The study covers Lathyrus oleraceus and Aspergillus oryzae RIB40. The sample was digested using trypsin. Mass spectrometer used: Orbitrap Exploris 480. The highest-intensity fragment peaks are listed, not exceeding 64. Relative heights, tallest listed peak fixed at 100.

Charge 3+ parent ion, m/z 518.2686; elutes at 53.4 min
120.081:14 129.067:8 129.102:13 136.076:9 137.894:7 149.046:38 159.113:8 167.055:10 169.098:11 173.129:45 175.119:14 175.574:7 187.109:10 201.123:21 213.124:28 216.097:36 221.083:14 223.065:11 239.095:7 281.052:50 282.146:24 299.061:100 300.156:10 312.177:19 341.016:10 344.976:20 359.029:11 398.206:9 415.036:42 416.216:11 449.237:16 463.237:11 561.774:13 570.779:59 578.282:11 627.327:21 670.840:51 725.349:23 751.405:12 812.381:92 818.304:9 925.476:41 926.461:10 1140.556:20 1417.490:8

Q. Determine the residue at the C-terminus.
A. R (arginine).

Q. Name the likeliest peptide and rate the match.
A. [+42.0106]-AVSISQISFEHHR
Chance of being right: 0.99
Not ruled out: -

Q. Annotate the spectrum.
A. 175.119 is y(1), 312.177 is y(2), 449.237 is y(3), 578.282 is y(4), 725.349 is y(5), 812.381 is y(6), 463.237 is y(7)++, 1140.556 is y(9), 570.779 is y(9)++, 627.327 is y(10)++, 670.840 is y(11)++, 213.124 is b(2), 300.156 is b(3), 561.774 is y(9)-H2O++, 282.146 is b(3)-H2O, 159.113 is internal-VS-CO, 169.098 is internal-VS-H2O, 173.129 is internal-SI-CO, 187.109 is internal-VS, 201.123 is internal-SI, 216.097 is internal-SQ, 416.216 is internal-SISQ, 120.081 is immonium F